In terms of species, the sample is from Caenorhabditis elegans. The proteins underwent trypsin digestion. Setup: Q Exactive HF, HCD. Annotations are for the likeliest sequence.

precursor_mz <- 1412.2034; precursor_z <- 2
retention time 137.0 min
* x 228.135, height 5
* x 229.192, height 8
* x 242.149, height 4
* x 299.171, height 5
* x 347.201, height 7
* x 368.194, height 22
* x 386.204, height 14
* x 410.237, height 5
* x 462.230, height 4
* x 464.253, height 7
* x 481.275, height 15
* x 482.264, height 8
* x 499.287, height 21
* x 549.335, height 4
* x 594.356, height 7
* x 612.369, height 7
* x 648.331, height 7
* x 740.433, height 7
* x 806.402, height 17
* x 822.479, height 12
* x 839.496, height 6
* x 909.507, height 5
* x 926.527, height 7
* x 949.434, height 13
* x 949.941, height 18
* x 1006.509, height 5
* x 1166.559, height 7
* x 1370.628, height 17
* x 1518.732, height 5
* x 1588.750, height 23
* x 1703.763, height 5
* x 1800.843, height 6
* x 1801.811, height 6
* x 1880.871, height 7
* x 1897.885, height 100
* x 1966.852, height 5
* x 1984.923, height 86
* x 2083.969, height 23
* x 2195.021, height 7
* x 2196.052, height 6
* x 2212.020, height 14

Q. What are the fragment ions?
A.
| m/z | ion |
|---|---|
| 347.20 | y(3) |
| 462.23 | y(4) |
| 648.33 | y(6) |
| 806.40 | y(8) |
| 1006.51 | y(10) |
| 1166.56 | y(11) |
| 1370.63 | y(13) |
| 1588.75 | y(15) |
| 1703.76 | y(16) |
| 1800.84 | y(17) |
| 1897.89 | y(18) |
| 949.43 | y(18)(2+) |
| 1984.92 | y(19) |
| 2083.97 | y(20) |
| 2212.02 | y(21) |
| 228.14 | b(2) |
| 299.17 | b(3) |
| 386.20 | b(4) |
| 499.29 | b(5) |
| 612.37 | b(6) |
| 740.43 | b(7) |
| 839.50 | b(8) |
| 926.53 | b(9) |
| 1880.87 | y(18)-17 |
| 2195.02 | y(21)-17 |
| 368.19 | b(4)-18 |
| 481.28 | b(5)-18 |
| 482.26 | b(5)-17 |
| 594.36 | b(6)-18 |
| 822.48 | b(8)-17 |
| 909.51 | b(9)-17 |
| 242.15 | internal IQ |
| 949.94 | y(18)(2+)+i |

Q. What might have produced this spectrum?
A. LNASLIQVSPPDAFGFC(+57.02)SLGTSVDTAR (prob. 99%)